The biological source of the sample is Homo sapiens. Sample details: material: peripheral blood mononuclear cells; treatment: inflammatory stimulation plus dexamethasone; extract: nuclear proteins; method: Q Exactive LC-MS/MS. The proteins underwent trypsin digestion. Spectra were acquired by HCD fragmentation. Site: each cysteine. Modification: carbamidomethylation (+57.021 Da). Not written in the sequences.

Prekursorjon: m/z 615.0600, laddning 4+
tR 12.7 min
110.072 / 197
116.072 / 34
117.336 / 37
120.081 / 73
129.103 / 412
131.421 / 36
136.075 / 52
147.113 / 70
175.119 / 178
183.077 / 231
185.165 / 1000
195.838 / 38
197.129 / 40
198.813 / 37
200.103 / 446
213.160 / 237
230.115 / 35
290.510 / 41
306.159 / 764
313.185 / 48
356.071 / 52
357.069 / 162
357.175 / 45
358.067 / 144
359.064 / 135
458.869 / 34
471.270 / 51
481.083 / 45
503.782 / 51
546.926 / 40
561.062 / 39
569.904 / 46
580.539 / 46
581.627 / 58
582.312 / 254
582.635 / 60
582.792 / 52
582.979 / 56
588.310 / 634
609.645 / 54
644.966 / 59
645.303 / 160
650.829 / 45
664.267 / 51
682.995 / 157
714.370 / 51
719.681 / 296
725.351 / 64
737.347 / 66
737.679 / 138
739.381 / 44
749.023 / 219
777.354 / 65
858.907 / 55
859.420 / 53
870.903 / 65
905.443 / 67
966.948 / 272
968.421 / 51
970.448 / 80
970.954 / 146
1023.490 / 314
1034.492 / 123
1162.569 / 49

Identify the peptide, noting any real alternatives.
- VIAQLSECEKHKEKINEDMR (prob. 99%)

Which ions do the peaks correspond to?
ion	m/z
a2	185.165
y2	306.159
int. AQ	200.103
y16^2	1023.490
y15^2	966.948
b2	213.160
y18^3	749.023
imm H	110.072
y1	175.119
y8	1034.492
y7	905.443
y6	777.354
y17^3	725.351
y15^3	644.966
y13^2	858.907
y5	664.267
y11^2	714.370
y9	1162.569
int. IAQ	313.185
int. INE	357.175

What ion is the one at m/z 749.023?
Peak at m/z 749.023, assigned y18^3: the last 18 residues (AQLSECEKHKEKINEDMR), charge 3+.

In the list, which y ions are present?
y1, y2, y5, y6, y7, y8, y9, y11, y13, y15, y16, y17 and y18.

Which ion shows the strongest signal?
The ion at m/z 185.165 is a2, corresponding to the first 2 residues (VI), charge 1+, minus CO.

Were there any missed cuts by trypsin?
Cleavage was missed after K10, K12 and K14, for a total of 3.